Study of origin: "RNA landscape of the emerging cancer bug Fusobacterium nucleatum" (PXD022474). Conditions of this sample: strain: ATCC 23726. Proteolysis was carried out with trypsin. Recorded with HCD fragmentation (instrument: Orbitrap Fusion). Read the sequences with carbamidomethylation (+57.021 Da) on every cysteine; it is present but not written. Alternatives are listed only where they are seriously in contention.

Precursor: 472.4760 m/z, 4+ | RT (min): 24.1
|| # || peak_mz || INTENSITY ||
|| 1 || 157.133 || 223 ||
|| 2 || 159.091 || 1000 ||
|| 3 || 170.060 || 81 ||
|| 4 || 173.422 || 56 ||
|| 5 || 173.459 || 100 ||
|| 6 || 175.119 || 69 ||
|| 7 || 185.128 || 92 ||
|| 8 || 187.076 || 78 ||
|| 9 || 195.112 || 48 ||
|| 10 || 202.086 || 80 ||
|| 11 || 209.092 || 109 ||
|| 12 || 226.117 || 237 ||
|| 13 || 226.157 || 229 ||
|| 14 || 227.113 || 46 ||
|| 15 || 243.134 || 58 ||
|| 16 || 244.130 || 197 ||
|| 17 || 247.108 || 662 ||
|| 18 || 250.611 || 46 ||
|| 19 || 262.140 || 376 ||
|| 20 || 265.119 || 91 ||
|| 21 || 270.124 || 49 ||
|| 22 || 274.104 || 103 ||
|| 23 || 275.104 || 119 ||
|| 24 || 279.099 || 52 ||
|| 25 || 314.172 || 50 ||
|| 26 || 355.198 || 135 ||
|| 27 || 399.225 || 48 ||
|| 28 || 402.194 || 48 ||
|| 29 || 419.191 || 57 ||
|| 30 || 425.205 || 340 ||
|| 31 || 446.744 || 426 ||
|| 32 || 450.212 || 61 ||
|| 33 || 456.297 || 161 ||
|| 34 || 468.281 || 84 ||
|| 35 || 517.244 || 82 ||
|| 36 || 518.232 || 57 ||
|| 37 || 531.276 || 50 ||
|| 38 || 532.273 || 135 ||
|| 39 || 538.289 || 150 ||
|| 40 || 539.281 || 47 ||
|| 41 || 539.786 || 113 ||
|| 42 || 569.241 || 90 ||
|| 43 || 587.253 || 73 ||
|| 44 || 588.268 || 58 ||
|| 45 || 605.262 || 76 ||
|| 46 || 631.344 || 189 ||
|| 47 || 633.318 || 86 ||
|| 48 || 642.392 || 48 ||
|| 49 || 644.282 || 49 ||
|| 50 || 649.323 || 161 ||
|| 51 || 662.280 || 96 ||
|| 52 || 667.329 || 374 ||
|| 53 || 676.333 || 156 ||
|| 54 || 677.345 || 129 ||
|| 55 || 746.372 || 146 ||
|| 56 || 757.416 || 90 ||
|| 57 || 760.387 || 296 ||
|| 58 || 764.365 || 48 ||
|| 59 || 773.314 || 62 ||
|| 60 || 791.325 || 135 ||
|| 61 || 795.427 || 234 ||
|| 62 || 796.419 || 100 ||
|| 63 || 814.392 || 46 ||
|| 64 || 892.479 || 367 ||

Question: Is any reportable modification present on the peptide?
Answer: No modifications to list.

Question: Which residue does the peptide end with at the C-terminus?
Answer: Lysine, K.

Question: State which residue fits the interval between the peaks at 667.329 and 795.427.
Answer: The gap comes to 128.098. The residue that fits is lysine (K), residue mass 128.095.

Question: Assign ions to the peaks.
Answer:
  262.140 y2
  425.205 y3
  538.289 y4
  667.329 y5
  795.427 y6
  892.479 y7
  446.744 y7++
  539.786 y8++
  676.333 y11++
  244.130 y2-H2O
  649.323 y5-H2O
  531.276 y8-NH3++
  275.104 b2-H2O
  518.232 b4-H2O
  605.262 b5-H2O
  662.280 b6-H2O
  791.325 b7-H2O
  265.119 a2
  226.157 internal PK
  243.134 internal EI
  274.104 internal SGE
  279.099 internal YD
  355.198 internal PKE
  468.281 internal PKEI
  631.344 internal PKEIY
  746.372 internal PKEIYD
  159.091 Imm-W

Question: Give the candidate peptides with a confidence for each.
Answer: EYDKSGEWPKEIYDK 0.99

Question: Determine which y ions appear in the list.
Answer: y2, y3, y4, y5, y6, y7, y8 and y11.

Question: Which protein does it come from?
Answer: Acyl-CoA dehydrogenase, C-terminal domain protein (acdA, D5REL3), residues 30 to 44.

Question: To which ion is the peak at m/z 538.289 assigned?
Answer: Ion: y4. m/z: 538.289. Corresponds to the last 4 residues (IYDK), charge 1+.